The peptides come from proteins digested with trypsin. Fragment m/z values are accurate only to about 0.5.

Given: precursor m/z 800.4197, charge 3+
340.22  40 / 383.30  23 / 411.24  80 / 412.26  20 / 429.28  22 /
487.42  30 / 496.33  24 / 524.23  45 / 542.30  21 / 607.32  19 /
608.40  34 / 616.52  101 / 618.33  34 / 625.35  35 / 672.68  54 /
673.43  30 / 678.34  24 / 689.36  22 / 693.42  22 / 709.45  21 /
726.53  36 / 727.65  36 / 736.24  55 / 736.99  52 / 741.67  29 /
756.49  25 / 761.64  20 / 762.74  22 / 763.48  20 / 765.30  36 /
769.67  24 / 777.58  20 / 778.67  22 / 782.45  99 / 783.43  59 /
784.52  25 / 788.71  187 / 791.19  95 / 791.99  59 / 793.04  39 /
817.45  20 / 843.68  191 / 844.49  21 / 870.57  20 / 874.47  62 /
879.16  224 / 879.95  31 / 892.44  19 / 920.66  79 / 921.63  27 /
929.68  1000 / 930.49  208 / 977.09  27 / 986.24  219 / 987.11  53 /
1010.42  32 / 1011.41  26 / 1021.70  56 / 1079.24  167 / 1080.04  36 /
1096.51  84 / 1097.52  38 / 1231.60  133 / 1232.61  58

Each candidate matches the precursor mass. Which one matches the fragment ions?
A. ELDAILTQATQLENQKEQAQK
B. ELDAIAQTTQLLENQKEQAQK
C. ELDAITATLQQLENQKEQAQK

Best fit: C

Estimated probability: 0.99
Matched peaks: 929.68: y16++, 879.16: y15++, 986.24: y17++, 843.68: y14++, 1079.24: y19++, 411.24: b4-H2O, 1021.70: y18++, 524.23: b5-H2O, 340.22: b3-H2O, 625.35: b6-H2O, 608.40: y10++, 429.28: b4, 542.30: b5, 412.26: b4-H2O isotope